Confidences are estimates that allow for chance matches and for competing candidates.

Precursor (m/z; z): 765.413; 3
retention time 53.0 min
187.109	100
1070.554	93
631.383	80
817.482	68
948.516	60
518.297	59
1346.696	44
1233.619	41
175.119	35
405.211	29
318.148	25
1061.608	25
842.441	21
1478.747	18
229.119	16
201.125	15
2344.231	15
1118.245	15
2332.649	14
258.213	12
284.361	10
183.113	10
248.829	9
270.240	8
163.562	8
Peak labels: 175.119 [y1 +R], 405.211 [y3 +TE], 518.297 [y4 +L], 631.383 [y5 +I], 817.482 [y6 +K[+58.0055]], 948.516 [y7 +M], 1061.608 [y8 +L], 229.119 [b2 +LD], 1070.554 [b10], 1233.619 [b11 +Y], 1346.696 [b12 +L], 201.125 [a2], 318.148 [int. MK[+58.0055]]
Proposed peptide: LDLAGRDLTDYLMK[+58.0055]ILTER
Probability: 0.75
Next best: none of these, 0.25

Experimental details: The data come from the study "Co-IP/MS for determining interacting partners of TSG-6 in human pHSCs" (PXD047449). organism=Homo sapiens. Recorded for this sample: material: primary hepatic stellate cells; treatment: vehicle (PBS); time: 1 h; extract: anti-His tag co-immunoprecipitation. The peptides come from proteins digested with trypsin. Peptides were fragmented with HCD and the spectra were recorded on Orbitrap Fusion.